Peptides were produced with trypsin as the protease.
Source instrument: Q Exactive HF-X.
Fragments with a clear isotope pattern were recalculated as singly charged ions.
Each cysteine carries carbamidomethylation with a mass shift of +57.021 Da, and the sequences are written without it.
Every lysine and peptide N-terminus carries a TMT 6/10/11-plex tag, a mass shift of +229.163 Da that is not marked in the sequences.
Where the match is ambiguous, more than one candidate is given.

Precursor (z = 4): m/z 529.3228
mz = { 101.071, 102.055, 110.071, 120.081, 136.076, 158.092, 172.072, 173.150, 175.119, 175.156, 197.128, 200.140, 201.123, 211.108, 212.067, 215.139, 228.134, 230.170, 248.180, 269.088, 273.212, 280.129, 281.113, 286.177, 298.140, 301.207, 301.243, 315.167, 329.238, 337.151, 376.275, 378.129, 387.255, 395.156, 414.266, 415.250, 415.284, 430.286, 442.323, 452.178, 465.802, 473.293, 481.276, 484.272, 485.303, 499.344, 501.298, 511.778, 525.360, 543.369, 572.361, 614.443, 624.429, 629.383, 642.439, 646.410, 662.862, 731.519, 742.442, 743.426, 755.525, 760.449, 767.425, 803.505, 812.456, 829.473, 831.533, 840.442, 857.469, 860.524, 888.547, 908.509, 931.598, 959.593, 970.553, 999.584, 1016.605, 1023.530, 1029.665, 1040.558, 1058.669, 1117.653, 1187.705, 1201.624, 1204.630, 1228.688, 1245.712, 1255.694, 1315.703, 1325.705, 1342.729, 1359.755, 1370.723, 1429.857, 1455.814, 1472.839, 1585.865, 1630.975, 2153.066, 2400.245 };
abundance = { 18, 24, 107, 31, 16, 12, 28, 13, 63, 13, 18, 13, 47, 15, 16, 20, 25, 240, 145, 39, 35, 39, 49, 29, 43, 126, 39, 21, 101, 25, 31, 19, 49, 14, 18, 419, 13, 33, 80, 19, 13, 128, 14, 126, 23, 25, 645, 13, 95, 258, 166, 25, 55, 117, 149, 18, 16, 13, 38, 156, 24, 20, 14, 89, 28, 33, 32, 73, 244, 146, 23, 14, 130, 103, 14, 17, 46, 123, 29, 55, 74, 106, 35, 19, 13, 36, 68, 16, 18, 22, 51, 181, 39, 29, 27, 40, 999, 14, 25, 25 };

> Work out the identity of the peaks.
175.119: y1, 888.547: y5, 1016.605: y6, 1117.653: y7, 1245.712: y8, 1359.755: y9, 1472.839: y10, 329.238: b1, 442.323: b2, 543.369: b3, 642.439: b4, 755.525: b5, 158.092: y1-NH3, 999.584: y6-NH3, 1228.688: y8-NH3, 1342.729: y9-NH3, 1455.814: y10-NH3, 525.360: b3-H2O, 624.429: b4-H2O, 301.243: a1, 614.443: a4, 101.071: immonium Q, 102.055: immonium E, 230.170: whole tag

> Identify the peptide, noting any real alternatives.
1. VLTVINQTQKENLR (prob. 99%)

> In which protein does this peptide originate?
Large ribosomal subunit protein uL29 (RPL35, P42766), residues 57 to 70.

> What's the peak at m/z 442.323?
Peak at m/z 442.323, assigned b2: the first 2 residues (VL), charge 1+.

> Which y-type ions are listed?
y1, y5, y6, y7, y8, y9 and y10.